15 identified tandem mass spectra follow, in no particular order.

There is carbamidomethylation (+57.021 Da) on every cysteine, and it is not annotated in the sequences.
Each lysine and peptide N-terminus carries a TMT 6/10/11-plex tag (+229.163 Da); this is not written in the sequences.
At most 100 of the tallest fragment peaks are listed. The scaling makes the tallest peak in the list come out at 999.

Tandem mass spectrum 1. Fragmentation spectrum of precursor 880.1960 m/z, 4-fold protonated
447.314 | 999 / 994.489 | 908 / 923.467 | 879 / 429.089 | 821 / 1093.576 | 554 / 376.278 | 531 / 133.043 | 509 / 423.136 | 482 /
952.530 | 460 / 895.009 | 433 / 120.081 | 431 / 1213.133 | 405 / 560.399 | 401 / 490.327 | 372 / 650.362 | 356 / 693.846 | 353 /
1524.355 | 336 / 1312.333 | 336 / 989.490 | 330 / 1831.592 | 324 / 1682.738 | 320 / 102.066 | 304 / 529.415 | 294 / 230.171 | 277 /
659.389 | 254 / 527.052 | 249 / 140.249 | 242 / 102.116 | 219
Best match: LFCSADAVCFDVDSTVIREEGIDELAK
Certainty: 0.90
Annotation: y2 (447.31), b7 (994.49), b6 (923.47), b8 (1093.58), y1 (376.28), immonium C(cam) (133.04), int CFD (423.14), y15²⁺ (952.53), y14²⁺ (895.01), immonium F (120.08), y19²⁺ (1213.13), y3 (560.40), b2 (490.33), b3 (650.36), cleaved tag (230.17)

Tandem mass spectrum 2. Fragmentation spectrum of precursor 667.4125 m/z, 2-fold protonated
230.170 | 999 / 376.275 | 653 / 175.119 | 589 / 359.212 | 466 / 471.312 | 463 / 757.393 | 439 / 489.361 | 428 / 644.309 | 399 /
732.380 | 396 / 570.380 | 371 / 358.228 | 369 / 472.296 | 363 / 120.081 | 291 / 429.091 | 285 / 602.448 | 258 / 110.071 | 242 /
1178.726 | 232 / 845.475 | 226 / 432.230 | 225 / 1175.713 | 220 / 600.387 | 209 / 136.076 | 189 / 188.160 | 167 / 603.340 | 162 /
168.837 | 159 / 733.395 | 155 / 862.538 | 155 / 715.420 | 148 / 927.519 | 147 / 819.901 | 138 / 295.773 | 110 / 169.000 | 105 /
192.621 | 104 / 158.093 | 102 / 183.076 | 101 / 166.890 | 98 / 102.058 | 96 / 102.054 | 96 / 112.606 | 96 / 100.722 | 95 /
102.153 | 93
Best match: ELMELLK
Certainty: 0.99
Annotation: cleaved tag (230.17), y1 (376.28), b1 (359.21), y2 (489.36), b4 (732.38), b2 (472.30), y3 (602.45), b5 (845.48), b3 (603.34), y5 (862.54), immonium E (102.05)

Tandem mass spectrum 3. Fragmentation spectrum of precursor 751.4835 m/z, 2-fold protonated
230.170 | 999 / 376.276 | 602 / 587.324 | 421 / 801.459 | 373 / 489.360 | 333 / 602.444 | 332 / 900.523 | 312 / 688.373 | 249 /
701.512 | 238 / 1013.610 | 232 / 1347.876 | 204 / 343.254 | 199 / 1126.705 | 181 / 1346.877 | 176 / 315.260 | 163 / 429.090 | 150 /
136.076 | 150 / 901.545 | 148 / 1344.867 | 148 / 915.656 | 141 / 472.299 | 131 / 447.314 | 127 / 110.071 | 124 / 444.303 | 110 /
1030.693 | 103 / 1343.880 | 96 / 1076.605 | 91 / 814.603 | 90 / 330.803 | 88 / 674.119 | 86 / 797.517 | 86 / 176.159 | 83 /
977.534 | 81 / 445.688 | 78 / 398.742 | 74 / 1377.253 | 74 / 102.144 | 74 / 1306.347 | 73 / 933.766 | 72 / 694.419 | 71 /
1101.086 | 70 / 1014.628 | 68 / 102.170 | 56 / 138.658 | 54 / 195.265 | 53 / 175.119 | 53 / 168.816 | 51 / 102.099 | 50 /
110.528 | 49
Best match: LEDTIVLIK
Certainty: 0.99
Annotation: cleaved tag (230.17), y1 (376.28), b3 (587.32), b5 (801.46), y2 (489.36), y3 (602.44), b6 (900.52), b4 (688.37), y4 (701.51), b7 (1013.61), b1 (343.25), b8 (1126.71), a1 (315.26), y6 (915.66), b2 (472.30), a2 (444.30), y5 (814.60)

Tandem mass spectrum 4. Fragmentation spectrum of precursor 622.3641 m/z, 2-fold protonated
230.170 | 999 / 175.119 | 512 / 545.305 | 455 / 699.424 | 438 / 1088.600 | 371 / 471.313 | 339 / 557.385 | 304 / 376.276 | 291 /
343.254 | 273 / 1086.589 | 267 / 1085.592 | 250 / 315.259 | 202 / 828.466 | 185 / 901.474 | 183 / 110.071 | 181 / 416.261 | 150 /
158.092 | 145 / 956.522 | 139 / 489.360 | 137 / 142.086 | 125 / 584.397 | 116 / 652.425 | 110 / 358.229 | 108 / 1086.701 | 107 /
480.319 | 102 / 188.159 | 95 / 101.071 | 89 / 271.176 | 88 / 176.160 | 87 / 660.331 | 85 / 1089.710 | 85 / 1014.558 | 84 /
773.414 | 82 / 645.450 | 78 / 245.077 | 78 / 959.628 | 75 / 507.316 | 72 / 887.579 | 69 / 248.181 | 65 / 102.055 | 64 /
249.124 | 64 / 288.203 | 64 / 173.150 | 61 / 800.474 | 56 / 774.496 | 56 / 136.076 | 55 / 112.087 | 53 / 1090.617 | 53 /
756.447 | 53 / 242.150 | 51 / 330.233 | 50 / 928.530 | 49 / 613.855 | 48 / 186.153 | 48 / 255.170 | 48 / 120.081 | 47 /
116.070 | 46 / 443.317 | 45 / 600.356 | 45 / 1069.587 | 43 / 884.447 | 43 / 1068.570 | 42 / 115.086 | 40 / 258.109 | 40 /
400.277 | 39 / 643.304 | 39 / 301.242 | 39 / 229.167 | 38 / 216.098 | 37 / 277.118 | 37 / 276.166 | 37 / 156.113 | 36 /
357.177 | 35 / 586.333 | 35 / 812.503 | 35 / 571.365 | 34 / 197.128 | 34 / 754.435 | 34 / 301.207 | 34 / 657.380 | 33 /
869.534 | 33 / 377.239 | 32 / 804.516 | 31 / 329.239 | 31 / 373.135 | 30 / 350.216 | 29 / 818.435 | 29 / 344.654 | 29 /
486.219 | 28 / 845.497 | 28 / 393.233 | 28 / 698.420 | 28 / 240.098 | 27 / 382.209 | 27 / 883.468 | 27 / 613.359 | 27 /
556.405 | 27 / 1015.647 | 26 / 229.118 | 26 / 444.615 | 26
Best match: LQIDEQLR
Certainty: 0.99
Annotation: cleaved tag (230.17), y1 (175.12), y4 (545.31), b4 (699.42), b2 (471.31), b1 (343.25), a1 (315.26), b5 (828.47), y7 (901.47), y3 (416.26), y1-NH3 (158.09), b6 (956.52), b3 (584.40), immonium Q (101.07), y2-NH3 (271.18), y5 (660.33), y6 (773.41), immonium E (102.06), y2 (288.20), a5 (800.47), immonium R-NH3 (112.09), a6 (928.53), precursor-NH3²⁺ (613.86), a2 (443.32), y7-NH3 (884.45), y5-NH3 (643.30), int QID (357.18), int DEQ (373.14), int QIDE (486.22), y7-H2O (883.47), precursor-H2O²⁺ (613.36), a3 (556.41)

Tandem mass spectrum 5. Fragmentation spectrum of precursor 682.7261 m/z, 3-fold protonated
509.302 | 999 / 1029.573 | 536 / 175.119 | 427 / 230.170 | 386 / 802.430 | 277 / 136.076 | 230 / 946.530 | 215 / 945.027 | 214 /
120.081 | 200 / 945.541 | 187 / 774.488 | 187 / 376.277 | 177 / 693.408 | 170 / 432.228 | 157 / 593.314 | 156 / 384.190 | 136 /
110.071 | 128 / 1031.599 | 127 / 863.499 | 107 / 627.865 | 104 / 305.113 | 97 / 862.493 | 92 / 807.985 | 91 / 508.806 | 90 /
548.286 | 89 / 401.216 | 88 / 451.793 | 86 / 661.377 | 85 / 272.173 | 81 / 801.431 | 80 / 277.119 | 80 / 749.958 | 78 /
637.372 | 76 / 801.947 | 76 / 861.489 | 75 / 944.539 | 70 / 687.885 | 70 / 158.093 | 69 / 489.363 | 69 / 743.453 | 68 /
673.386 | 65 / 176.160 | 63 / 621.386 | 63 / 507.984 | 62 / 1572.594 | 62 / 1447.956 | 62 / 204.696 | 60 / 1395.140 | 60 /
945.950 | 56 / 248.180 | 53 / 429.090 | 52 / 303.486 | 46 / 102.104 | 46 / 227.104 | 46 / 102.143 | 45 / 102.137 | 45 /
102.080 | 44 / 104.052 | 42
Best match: SDLKDPASLLFPER
Certainty: 0.99
Annotation: b5²⁺ (509.30), y9 (1029.57), y1 (175.12), cleaved tag (230.17), immonium F (120.08), b9²⁺ (693.41), b2 (432.23), y3-NH3 (384.19), b12-NH3²⁺ (863.50), b8-H2O²⁺ (627.87), y12²⁺ (807.99), y4 (548.29), y3 (401.22), b4²⁺ (451.79), y5 (661.38), b10²⁺ (749.96), y7 (861.49), y1-NH3 (158.09), int PE (227.10)

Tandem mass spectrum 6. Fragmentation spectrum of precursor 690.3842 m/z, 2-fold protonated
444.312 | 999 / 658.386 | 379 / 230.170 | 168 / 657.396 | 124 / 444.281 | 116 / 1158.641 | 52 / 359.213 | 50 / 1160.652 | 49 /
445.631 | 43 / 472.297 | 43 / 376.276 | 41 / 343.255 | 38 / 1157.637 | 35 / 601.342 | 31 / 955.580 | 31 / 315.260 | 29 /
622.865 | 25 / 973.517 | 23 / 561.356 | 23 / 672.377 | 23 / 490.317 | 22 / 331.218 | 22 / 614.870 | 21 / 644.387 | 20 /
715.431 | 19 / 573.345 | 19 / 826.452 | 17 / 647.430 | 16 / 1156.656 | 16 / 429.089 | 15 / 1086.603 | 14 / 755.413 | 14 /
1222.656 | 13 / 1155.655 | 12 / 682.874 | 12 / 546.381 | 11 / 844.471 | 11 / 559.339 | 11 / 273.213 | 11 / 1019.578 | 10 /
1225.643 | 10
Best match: LEEAM(ox)ANK
Certainty: 0.90
Annotation: precursor-CH4SO²⁺ (658.39), cleaved tag (230.17), b2 (472.30), y1 (376.28), b1 (343.26), b3 (601.34), a1 (315.26), y7-CH4SO (973.52), y3 (561.36), b4 (672.38), y2 (490.32), y5-CH4SO (715.43), a3 (573.35), b6-CH4SO (826.45), b5-CH4SO (755.41), y6-CH4SO (844.47)

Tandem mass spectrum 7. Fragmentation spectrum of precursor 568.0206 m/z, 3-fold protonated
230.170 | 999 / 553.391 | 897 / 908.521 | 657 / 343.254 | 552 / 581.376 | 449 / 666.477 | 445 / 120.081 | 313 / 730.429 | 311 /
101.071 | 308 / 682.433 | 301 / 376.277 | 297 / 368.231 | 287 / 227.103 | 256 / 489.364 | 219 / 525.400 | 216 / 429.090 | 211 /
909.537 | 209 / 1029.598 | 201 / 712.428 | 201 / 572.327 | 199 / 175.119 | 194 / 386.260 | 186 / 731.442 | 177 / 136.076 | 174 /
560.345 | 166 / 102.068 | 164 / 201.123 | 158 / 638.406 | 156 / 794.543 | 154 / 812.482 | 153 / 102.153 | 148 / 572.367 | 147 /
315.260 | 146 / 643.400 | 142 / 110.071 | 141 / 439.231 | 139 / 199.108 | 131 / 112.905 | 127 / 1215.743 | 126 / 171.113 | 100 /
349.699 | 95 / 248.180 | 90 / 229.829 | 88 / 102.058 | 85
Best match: LPLLQPETPVPLR
Certainty: 0.99
Annotation: cleaved tag (230.17), b3 (553.39), y8 (908.52), b1 (343.25), y5 (581.38), b4 (666.48), immonium Q (101.07), y6 (682.43), y3-NH3 (368.23), a3 (525.40), y1 (175.12), b5 (794.54), a1 (315.26)

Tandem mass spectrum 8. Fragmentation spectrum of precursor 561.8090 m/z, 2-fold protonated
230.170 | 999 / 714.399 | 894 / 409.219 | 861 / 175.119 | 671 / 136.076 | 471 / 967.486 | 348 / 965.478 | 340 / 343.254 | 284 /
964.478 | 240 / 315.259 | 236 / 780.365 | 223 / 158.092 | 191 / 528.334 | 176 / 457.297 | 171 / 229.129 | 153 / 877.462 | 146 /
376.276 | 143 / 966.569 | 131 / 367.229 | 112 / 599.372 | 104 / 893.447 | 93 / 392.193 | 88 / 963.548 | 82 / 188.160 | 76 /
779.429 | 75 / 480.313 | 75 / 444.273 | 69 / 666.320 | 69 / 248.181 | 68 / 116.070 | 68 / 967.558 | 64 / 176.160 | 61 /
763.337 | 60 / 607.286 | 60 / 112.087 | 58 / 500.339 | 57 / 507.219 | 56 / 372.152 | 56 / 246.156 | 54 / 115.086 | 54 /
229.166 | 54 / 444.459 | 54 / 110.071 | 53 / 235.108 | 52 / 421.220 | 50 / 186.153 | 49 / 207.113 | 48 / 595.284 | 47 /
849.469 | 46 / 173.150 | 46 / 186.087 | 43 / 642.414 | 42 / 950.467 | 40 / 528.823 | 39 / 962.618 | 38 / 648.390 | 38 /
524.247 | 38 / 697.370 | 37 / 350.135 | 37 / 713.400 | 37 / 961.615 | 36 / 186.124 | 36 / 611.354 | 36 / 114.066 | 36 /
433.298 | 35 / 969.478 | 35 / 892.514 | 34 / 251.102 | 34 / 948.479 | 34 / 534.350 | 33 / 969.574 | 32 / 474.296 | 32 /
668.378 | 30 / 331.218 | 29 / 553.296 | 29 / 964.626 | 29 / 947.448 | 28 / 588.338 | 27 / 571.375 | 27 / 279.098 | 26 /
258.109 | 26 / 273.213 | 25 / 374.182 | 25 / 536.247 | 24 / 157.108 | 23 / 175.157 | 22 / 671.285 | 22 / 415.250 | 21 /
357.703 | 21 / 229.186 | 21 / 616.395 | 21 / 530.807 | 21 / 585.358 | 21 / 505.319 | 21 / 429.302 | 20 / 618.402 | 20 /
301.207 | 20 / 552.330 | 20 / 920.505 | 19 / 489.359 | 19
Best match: INAADYAR
Certainty: 0.99
Annotation: cleaved tag (230.17), b5 (714.40), y3 (409.22), y1 (175.12), immonium Y (136.08), b1 (343.25), a1 (315.26), y7 (780.37), y1-NH3 (158.09), b3 (528.33), b2 (457.30), y2-NH3 (229.13), b6 (877.46), b4 (599.37), y3-NH3 (392.19), y6 (666.32), y7-NH3 (763.34), immonium R-NH3 (112.09), a3 (500.34), y4-NH3 (507.22), int NAAD (372.15), y2 (246.16), int YA (235.11), int YA-CO (207.11), y5 (595.28), a6 (849.47), int NA (186.09), y4 (524.25), b5-NH3 (697.37), int ADY (350.14), int DY-CO (251.10), precursor-NH3²⁺ (553.30), a4 (571.38), int DY (279.10), int AAD (258.11), y1-H2O (157.11), a2 (429.30)

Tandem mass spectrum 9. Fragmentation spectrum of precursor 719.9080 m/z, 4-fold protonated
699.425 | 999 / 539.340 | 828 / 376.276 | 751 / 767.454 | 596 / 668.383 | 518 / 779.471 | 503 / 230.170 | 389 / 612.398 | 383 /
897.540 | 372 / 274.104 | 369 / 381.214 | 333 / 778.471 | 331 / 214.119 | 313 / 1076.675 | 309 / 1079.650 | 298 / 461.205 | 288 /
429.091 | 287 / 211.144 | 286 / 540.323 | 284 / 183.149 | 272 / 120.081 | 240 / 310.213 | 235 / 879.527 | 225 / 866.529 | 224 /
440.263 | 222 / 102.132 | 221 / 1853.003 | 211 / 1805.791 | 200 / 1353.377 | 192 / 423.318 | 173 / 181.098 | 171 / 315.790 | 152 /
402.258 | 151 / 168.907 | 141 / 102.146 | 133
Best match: ATPLSPTVTLSMSADVPLVVEYK
Certainty: 0.90
Annotation: b5 (699.43), y2 (539.34), y1 (376.28), y4 (767.45), y3 (668.38), cleaved tag (230.17), b4 (612.40), b7 (897.54), int SAD (274.10), b6-H2O (778.47), y7 (1076.68), b9-H2O (1079.65), int PL (211.14), int PL-CO (183.15), int VPL (310.21), b7-H2O (879.53), y5 (866.53), b2 (402.26)

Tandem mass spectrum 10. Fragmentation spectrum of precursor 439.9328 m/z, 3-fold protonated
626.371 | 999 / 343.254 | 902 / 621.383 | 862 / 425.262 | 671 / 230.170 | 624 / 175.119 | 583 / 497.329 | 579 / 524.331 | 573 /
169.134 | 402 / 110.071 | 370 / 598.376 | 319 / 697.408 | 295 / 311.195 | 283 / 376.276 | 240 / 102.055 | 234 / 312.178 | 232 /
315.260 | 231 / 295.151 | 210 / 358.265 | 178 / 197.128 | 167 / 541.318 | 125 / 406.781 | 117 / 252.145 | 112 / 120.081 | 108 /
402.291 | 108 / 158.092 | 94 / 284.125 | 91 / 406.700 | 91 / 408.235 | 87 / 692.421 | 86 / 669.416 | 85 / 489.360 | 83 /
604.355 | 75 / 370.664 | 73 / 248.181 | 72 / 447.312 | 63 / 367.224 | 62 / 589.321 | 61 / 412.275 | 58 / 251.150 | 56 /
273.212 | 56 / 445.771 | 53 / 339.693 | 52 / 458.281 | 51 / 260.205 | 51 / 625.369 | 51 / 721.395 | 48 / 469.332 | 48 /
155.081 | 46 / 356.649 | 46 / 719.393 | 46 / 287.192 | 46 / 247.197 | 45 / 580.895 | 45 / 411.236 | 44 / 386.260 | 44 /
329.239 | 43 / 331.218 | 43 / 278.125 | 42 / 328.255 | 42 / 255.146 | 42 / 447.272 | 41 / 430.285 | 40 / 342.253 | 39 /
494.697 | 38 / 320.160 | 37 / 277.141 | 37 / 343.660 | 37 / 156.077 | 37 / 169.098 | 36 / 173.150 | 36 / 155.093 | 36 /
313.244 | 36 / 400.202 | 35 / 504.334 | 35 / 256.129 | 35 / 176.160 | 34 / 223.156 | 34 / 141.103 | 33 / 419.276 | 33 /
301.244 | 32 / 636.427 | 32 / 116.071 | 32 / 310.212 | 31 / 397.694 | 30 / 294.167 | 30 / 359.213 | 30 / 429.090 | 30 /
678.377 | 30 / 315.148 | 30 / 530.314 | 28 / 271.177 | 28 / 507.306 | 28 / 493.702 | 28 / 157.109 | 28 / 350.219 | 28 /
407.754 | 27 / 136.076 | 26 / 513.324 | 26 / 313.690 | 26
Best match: LPGEAPVIHR
Certainty: 0.99
Annotation: b4 (626.37), b1 (343.25), y5 (621.38), y3 (425.26), cleaved tag (230.17), y1 (175.12), b3 (497.33), y4 (524.33), int PV-CO (169.13), immonium H (110.07), a4 (598.38), b5 (697.41), y5²⁺ (311.20), immonium E (102.06), y2 (312.18), a1 (315.26), y2-NH3 (295.15), int PV (197.13), y1-NH3 (158.09), int PGE (284.13), y3-NH3 (408.24), y6 (692.42), a5 (669.42), y5-NH3 (604.36), int IH (251.15), a3 (469.33), int PG (155.08), y7²⁺ (411.24), int PVIH (447.27), int AP (169.10), int IH-CO (223.16), int AP-CO (141.10), int PVI (310.21), y2-H2O (294.17), y4-NH3 (507.31), y1-H2O (157.11), int VIH (350.22)

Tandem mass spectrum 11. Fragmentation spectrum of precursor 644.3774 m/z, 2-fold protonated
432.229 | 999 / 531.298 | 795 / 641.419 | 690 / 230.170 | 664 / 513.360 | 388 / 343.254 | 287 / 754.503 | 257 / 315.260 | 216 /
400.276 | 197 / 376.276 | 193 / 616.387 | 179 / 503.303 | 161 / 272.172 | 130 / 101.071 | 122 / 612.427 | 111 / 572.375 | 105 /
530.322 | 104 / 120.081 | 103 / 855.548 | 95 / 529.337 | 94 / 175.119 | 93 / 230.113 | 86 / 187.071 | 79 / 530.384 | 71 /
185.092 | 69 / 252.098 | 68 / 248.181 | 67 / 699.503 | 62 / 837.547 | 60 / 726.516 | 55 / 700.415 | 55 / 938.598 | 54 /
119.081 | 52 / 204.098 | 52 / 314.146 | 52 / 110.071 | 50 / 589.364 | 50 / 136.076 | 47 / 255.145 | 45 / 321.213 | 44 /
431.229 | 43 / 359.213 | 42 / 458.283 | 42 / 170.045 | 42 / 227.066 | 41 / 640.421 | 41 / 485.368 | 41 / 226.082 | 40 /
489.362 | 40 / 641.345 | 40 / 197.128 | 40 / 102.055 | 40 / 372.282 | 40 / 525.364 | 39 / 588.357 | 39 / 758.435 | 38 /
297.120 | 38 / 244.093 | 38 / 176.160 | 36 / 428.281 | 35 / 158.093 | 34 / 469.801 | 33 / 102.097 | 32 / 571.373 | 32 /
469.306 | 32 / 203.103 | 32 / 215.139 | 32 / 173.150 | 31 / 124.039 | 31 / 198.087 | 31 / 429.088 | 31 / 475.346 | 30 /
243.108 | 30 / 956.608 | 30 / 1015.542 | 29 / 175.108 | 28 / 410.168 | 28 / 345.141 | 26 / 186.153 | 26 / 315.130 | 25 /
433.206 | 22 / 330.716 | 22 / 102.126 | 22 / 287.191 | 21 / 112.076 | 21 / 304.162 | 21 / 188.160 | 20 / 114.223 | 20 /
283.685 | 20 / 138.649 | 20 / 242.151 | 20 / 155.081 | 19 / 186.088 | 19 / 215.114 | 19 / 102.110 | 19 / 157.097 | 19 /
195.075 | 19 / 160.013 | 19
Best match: GLLQLTTQNA
Certainty: 0.99
Annotation: b4 (641.42), cleaved tag (230.17), b3 (513.36), b5 (754.50), b2 (400.28), immonium Q (101.07), b6 (855.55), y2-NH3 (187.07), b6-H2O (837.55), y2 (204.10), y3-H2O (314.15), a3 (485.37), a2 (372.28), y3-NH3 (315.13), y4 (433.21), b1 (287.19), y2-H2O (186.09)

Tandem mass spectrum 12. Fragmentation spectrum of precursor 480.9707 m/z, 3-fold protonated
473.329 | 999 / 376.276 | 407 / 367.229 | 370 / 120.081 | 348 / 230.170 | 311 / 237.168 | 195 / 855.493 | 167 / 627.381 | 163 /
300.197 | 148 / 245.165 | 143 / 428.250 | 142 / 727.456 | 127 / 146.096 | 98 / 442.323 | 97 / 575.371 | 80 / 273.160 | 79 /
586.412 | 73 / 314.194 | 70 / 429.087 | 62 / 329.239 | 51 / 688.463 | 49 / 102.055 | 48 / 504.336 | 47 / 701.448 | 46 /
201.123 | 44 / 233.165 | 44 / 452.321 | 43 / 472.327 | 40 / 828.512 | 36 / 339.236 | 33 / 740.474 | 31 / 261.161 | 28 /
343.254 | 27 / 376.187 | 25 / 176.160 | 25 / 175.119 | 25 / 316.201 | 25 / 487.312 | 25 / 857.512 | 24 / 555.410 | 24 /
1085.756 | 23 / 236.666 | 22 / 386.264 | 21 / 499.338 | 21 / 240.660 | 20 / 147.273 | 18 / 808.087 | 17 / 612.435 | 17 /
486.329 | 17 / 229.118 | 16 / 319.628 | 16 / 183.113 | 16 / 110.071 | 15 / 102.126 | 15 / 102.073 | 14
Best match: HLFLDLPK
Certainty: 0.99
Annotation: y2 (473.33), y1 (376.28), b1 (367.23), immonium F (120.08), cleaved tag (230.17), y2²⁺ (237.17), b5 (855.49), b3 (627.38), b5²⁺ (428.25), y3 (586.41), b3²⁺ (314.19), int LD-CO (201.12), int LF-CO (233.17), a2 (452.32), a1 (339.24), int LF (261.16), int FLD (376.19), b2²⁺ (240.66), int LD (229.12), immonium H (110.07)

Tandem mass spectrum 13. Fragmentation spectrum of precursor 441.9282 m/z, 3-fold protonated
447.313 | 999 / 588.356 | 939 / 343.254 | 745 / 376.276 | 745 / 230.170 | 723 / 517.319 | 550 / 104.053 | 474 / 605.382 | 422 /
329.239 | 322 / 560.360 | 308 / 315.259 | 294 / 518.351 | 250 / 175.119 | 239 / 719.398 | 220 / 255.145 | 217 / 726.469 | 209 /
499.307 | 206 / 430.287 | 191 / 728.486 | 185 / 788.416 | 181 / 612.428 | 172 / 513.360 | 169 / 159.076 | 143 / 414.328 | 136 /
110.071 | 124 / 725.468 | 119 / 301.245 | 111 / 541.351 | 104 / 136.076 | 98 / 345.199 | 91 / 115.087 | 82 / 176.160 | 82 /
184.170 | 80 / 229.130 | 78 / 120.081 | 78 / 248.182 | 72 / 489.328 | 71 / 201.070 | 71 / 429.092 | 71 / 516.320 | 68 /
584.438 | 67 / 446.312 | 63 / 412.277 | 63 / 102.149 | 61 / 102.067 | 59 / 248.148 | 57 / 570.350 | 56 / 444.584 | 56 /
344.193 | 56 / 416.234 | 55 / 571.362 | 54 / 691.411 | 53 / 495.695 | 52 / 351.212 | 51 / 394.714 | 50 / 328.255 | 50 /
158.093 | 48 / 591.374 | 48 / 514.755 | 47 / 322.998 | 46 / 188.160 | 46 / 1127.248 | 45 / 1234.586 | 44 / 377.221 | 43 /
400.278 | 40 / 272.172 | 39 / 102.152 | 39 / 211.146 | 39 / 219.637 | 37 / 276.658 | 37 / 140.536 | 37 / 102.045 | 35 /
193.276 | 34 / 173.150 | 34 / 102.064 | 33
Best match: LSSAMSAAK
Certainty: 0.99
Annotation: y2 (447.31), b4 (588.36), b1 (343.25), y1 (376.28), cleaved tag (230.17), b3 (517.32), immonium M (104.05), y4 (605.38), a4 (560.36), a1 (315.26), y3 (518.35), b5 (719.40), b3-H2O (499.31), b2 (430.29), b6-H2O (788.42), int SA (159.08), a3 (489.33), b2-H2O (412.28), b4-H2O (570.35)

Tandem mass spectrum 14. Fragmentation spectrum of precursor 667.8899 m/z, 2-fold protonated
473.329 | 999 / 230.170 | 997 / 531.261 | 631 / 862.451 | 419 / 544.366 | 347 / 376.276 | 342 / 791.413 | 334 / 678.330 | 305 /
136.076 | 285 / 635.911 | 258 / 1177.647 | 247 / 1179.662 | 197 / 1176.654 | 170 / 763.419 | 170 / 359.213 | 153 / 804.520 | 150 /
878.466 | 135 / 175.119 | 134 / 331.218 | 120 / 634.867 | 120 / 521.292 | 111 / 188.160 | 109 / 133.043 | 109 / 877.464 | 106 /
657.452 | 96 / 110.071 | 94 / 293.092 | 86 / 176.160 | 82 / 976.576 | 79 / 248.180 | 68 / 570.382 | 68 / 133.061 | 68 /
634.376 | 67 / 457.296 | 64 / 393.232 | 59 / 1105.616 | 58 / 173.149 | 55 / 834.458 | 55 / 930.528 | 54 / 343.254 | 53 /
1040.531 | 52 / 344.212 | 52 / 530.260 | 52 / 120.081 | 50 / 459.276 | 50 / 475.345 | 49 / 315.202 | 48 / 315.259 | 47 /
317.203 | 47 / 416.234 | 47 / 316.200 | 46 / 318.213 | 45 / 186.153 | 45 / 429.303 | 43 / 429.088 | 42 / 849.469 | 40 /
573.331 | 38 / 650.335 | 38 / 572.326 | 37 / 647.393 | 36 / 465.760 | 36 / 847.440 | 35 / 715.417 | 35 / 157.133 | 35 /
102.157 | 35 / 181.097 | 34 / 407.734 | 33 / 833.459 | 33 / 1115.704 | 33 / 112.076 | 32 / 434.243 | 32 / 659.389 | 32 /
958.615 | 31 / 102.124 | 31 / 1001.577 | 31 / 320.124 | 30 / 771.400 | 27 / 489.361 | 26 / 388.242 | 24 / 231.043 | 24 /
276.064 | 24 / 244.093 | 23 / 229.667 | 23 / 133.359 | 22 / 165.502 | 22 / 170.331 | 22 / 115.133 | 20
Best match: EGDFLAPK
Certainty: 0.99
Annotation: y2 (473.33), cleaved tag (230.17), b3 (531.26), b6 (862.45), y3 (544.37), y1 (376.28), b5 (791.41), b4 (678.33), a5 (763.42), b1 (359.21), y5 (804.52), a1 (331.22), y4 (657.45), y7 (976.58), a6 (834.46), immonium F (120.08), b2 (416.23), a4 (650.34), int GDF (320.12), a2 (388.24)

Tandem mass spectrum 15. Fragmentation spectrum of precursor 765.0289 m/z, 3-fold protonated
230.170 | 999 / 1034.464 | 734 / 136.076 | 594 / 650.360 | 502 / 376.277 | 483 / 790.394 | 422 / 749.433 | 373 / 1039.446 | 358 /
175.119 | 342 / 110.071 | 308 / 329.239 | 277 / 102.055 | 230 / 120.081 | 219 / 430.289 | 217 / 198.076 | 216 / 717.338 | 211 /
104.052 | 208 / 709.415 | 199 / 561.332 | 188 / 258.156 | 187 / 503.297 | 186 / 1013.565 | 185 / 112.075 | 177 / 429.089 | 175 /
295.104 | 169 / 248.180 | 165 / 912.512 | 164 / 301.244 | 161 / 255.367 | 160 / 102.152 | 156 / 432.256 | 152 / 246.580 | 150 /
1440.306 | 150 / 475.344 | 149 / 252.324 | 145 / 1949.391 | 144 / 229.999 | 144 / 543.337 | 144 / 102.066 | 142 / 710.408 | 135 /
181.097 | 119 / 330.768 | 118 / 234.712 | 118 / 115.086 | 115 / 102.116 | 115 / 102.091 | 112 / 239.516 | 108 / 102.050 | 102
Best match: VTMNDEDMDTYVFAVGTR
Certainty: 0.99
Annotation: cleaved tag (230.17), b7 (1034.46), immonium Y (136.08), y6 (650.36), b5 (790.39), y7 (749.43), y1 (175.12), b1 (329.24), immonium E (102.06), immonium F (120.08), b2 (430.29), immonium M (104.05), b3 (561.33), y2-H2O (258.16), y5 (503.30), a1 (301.24), y4 (432.26)

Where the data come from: The sample was obtained from Rattus norvegicus. Enzyme used for proteolysis: trypsin. These spectra were measured on LTQ Orbitrap Elite.